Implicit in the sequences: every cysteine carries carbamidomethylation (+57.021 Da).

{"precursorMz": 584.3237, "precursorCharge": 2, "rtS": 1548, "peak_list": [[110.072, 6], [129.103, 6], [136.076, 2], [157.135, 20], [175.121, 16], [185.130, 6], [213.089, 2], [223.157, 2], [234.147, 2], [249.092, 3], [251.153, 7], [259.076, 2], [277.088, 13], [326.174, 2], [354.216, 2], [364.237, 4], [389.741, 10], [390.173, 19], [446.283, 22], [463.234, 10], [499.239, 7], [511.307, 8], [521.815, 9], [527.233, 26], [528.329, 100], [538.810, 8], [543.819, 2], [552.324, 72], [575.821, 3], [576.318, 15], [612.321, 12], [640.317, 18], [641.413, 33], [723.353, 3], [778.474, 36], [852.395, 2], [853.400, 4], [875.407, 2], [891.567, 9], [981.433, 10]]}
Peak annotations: y1 +R = 175.121, y4 +PQK = 528.329, y5 +I = 641.413, y6 +H = 778.474, y6(2+) = 389.741, y7 +L = 891.567, y7(2+) = 446.283, b2 +M[Oxidation]E = 277.088, b3 +L = 390.173, b4 +H = 527.233, b5 +I = 640.317, y4-17 = 511.307, b2-64 = 213.089, b2-18 = 259.076, b3-64 = 326.174, b4-64 = 463.234, b5-64 = 576.318, a2 = 249.092, a4 = 499.239, a5 = 612.321, prec-64(2+) = 552.324, internal LH-28 = 223.157, internal LH = 251.153, internal PQK = 354.216, internal LHI = 364.237, imm(H) = 110.072
Assignment: M[Oxidation]ELHIPQKR
P(correct): 0.99
Modified residues: oxidation on M1
Formula: C50H86N16O14S
Share of listed intensity explained: 85%
Backbone bonds with an ion: 5 of 8
Precursor neutral mass: 1166.633 Da
Order not fixed by the main ion series: M1-E2, P6-K8

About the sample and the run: Sample species: Homo sapiens. The peptides come from proteins digested with trypsin. Fragmentation = HCD.